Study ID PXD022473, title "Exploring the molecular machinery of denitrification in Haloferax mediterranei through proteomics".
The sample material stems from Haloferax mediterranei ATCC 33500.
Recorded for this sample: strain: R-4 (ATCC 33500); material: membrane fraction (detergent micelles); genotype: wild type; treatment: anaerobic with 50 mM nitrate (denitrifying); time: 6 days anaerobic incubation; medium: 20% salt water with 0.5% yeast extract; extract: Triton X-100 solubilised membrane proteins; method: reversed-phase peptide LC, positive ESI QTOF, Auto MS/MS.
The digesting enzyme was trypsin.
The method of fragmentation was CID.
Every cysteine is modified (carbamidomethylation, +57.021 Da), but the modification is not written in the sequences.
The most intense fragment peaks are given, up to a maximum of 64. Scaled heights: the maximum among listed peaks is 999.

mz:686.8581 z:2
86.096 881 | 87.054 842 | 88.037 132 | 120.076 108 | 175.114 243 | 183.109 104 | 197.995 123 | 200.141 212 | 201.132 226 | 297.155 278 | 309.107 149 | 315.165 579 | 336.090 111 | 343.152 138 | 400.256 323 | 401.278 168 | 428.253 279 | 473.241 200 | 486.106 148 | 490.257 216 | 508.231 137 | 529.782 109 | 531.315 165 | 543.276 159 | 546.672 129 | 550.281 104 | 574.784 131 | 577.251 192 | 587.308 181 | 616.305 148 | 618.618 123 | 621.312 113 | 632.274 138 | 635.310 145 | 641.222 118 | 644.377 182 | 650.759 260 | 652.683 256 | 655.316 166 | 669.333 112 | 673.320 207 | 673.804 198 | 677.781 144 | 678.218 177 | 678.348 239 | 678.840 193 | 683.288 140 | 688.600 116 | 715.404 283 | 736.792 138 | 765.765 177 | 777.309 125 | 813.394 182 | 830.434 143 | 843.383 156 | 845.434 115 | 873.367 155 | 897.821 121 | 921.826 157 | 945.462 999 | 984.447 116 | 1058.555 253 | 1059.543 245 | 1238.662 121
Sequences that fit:
* LSNLDDANEIIR [99%]
Bond coverage: 6 of 11 | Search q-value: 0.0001 | Protein: ABC transporter substrate-binding protein (oppA, I3R270) | Protein's organism: Haloferax mediterranei
Annotated peaks:
- 86.096: imm L/I
- 87.054: imm N
- 297.155: b_3-H2O
- 315.165: b_3
- 400.256: a_4
- 428.253: b_4
- 473.241: y_8 2+
- 529.782: y_9 2+
- 543.276: b_5
- 621.312: y_11-H2O 2+
- 644.377: y_5
- 678.348: prec-NH3 2+
- 715.404: y_6
- 813.394: y_7-NH3
- 830.434: y_7
- 843.383: b_8
- 945.462: y_8
- 1058.555: y_9